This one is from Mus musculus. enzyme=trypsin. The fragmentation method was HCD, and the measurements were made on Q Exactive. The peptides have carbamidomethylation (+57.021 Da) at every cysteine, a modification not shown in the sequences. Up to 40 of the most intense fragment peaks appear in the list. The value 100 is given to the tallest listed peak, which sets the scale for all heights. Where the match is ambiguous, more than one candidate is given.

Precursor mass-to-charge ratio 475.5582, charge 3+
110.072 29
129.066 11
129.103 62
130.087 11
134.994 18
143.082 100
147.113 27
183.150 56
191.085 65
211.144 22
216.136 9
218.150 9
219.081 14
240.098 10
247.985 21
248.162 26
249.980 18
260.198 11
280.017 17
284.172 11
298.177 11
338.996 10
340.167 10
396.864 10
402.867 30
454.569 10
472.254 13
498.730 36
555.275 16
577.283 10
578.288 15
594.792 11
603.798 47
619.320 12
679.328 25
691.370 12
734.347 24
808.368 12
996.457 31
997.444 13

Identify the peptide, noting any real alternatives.
SMPLSTEGGGSHHK
Assignment confidence: 99%

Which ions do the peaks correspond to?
{"y1": 147.11, "y2": 284.17, "y7": 679.33, "y7^2": 340.17, "y8": 808.37, "y10": 996.46, "y10^2": 498.73, "y11^2": 555.28, "y12^2": 603.80, "y12^3": 402.87, "b2": 219.08, "y1-18": 129.10, "y1-17": 130.09, "y12-18^2": 594.79, "a2": 191.09, "internal PLS": 298.18, "H immonium": 110.07}